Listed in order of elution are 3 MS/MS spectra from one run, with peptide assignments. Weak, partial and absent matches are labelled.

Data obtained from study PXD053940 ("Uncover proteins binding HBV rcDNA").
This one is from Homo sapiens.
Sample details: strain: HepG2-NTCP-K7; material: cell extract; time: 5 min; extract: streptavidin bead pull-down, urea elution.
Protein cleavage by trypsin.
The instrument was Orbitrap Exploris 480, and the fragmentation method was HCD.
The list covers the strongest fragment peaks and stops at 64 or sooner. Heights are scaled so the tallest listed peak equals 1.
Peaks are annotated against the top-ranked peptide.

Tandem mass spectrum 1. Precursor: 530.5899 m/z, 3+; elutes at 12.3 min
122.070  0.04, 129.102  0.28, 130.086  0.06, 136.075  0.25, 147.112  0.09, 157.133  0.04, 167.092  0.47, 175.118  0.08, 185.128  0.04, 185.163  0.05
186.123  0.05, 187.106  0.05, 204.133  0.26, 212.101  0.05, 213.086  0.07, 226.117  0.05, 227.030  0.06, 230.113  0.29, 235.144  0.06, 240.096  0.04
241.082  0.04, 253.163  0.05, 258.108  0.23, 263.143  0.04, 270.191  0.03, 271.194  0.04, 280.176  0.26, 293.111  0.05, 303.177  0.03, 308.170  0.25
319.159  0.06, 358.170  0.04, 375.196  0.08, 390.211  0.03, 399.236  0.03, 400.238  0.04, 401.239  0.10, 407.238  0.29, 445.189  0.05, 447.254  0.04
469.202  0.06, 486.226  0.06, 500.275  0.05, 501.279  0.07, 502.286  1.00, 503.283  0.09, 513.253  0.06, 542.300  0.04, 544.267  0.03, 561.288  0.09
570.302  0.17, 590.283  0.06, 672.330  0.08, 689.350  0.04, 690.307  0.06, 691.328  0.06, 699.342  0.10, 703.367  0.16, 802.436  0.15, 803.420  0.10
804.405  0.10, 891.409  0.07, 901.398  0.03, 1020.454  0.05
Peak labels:
mz,ion
129.102,y1-H2O+
130.086,y1-NH3+
136.075,immonium Y
147.112,y1+
167.092,a1+
186.123,y2-H2O+
187.106,y2-NH3+
204.133,y2+
280.176,a2+
308.170,b2+
319.159,y3+
358.170,int NKD
407.238,b3+
447.254,y4+
486.226,int DQNK
544.267,y5-NH3+
561.288,y5+
570.302,b4+
672.330,y6-NH3+
689.350,y6+
699.342,b5+
891.409,y8+
901.398,b7+
1020.454,y9+
Putative peptide: (cam)-HLVYESDQNKDGK, probability 0.55 / H(cam)LVYESDQNKDGK, probability 0.15

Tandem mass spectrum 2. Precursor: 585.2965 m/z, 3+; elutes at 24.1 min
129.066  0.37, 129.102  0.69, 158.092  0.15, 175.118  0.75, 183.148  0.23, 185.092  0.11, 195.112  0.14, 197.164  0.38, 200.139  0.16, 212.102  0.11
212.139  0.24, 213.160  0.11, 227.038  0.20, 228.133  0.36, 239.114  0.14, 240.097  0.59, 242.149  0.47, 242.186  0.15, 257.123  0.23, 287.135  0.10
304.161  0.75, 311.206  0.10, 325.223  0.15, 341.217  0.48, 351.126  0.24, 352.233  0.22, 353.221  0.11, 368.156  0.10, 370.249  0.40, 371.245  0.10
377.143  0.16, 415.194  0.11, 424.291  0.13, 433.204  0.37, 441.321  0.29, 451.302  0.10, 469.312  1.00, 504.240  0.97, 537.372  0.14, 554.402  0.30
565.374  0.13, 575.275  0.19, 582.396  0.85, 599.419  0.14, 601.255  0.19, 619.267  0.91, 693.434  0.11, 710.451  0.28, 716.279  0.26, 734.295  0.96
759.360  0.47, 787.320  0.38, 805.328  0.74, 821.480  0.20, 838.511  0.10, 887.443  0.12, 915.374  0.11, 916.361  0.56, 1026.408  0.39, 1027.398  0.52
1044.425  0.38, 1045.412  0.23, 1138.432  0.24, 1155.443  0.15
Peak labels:
mz,ion
158.092,y1-NH3+
175.118,y1+
200.139,int QV-CO
212.102,int QQ(-nh3)-CO
213.160,int VL
228.133,int QV
240.097,int QQ(-nh3)
242.149,int IQ
242.186,b2+
257.123,int QQ
287.135,y2-NH3+
304.161,y2+
341.217,int IQV
352.233,b3-H2O+
353.221,b3-NH3+
368.156,int QQQ(-nh3)
415.194,y3-H2O+
433.204,y3+
441.321,a4+
451.302,b4-H2O+
469.312,b4+
504.240,y4+
554.402,a5+
565.374,b5-NH3+
582.396,b5+
601.255,y5-H2O+
619.267,y5+
693.434,b6-NH3+
710.451,b6+
716.279,y6-H2O+
734.295,y6+
787.320,y7-H2O+
805.328,y7+
821.480,b7-NH3+
838.511,b7+
916.361,y8+
1026.408,y9-H2O+
1027.398,y9-NH3+
1044.425,y9+
1155.443,y10-NH3+
Putative peptide: KIQVLQQQ(-nh3)ADDAEER, probability 0.60 / KIQVLQQ(-nh3)QADDAEER, probability 0.10

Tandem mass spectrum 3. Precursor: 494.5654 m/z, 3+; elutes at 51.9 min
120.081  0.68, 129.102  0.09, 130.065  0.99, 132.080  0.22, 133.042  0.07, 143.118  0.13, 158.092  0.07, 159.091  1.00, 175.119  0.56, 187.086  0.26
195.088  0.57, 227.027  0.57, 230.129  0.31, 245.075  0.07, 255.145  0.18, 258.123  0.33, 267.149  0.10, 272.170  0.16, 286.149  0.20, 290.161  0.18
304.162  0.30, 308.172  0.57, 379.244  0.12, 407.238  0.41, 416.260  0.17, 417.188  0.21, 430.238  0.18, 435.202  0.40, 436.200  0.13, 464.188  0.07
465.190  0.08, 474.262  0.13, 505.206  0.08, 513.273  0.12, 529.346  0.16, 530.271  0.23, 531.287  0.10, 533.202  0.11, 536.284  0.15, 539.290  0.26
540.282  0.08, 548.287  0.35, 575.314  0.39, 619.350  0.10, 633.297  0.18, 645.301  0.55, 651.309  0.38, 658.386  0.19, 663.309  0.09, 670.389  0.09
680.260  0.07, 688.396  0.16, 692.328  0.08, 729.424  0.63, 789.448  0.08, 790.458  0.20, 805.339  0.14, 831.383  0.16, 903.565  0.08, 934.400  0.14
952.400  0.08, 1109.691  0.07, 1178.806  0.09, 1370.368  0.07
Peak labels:
mz,ion
158.092,y1-NH3+
159.091,immonium W
175.119,y1+
195.088,b2+
245.075,int ED
286.149,y2-H2O+
290.161,b3-H2O+
304.162,y2+
308.172,b3+
379.244,a4+
407.238,b4+
417.188,y3-H2O+
435.202,y3+
465.190,y7-NH3++
530.271,y4-H2O+
536.284,b5+
548.287,y4+
633.297,b6-H2O+
645.301,y5+
651.309,b6+
831.383,y6+
934.400,b8+
Putative peptide: HGIVEDWD(-h2o)LMER, probability 0.90